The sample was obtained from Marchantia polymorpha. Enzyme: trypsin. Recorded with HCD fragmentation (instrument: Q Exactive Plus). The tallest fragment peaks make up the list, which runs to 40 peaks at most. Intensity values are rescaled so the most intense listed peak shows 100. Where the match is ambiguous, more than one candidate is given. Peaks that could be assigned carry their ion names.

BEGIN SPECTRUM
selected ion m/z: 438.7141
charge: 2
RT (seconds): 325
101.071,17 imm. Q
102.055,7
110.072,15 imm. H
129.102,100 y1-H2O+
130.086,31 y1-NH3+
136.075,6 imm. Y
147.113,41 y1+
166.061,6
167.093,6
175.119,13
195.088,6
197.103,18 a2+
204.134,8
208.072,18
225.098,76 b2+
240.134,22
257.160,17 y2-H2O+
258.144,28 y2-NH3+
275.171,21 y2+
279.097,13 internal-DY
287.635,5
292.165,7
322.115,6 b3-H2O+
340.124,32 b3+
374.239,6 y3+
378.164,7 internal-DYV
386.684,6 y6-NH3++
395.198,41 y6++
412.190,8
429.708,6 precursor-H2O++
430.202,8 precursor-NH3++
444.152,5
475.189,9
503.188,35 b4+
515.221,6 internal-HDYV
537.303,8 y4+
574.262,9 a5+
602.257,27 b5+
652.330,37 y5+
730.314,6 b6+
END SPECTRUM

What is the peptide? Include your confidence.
{"SHDYVQK": "confident"}

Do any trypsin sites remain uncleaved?
Missed sites: 0.

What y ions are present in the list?
y1, y2, y3, y4, y5 and y6.

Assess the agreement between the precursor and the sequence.
The calculated m/z equals 438.7141; accordingly, the error equals -0.1 ppm.

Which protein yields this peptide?
Signal recognition particle subunit SRP68 (Mp_1g14730, A0AAF6AQ81), residues 502 to 508; the same sequence is also encoded elsewhere (other genes: 1).